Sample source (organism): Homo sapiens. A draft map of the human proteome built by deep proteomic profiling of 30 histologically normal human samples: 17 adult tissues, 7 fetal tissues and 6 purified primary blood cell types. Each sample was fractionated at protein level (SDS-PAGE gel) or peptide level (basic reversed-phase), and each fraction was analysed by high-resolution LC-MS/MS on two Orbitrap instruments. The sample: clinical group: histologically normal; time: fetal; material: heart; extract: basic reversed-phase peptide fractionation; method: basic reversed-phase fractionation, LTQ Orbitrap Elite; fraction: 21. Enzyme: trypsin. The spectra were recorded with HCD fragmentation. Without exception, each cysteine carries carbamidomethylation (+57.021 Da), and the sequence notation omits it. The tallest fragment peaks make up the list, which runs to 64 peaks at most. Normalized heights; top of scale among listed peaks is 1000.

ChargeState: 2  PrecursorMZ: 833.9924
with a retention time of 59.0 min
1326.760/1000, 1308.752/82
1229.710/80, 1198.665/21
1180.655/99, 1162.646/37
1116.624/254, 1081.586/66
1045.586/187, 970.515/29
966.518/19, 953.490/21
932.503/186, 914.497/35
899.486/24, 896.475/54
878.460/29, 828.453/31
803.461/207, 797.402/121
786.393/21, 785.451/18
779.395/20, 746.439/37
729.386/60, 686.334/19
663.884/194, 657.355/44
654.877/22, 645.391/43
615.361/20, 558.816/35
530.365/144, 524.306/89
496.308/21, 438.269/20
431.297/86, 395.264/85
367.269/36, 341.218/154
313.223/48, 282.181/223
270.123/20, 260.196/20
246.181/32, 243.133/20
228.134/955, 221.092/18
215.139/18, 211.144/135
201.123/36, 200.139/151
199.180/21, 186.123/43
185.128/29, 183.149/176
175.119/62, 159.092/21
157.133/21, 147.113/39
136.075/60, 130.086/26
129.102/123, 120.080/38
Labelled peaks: {"y1-H2O": 129.102, "y1-NH3": 130.086, "y1": 147.113, "internal LA-CO": 157.133, "internal IP-CO": 183.149, "internal LA": 185.128, "internal GK": 186.123, "a2": 200.139, "internal IP": 211.144, "internal LE-CO": 215.139, "b2": 228.134, "internal LE": 243.133, "y2": 246.181, "internal PLA": 282.181, "a3": 313.223, "b3": 341.218, "internal IPLA": 395.264, "y4": 431.297, "b4": 438.269, "internal PLALE": 524.306, "y5": 530.365, "y11++": 558.816, "y12++": 615.361, "y6": 645.391, "y13-H2O++": 654.877, "y13++": 663.884, "y7": 746.439, "y8-H2O": 785.451, "y8": 803.461, "y9-H2O": 914.497, "y9": 932.503, "y10": 1045.586, "y11": 1116.624, "y12": 1229.710, "y13-H2O": 1308.752, "y13": 1326.760}
Top candidate: (carb)-ALIPLALEGTDVGKVK, 99%
Elemental formula: C75H131N19O23
Theoretical neutral mass: 1665.9665 Da
Precursor error: +2.2 ppm
Matched intensity: 82%
Cleavages seen: 13 of 15
Organism: Homo sapiens
Neutral mass: 1665.970 Da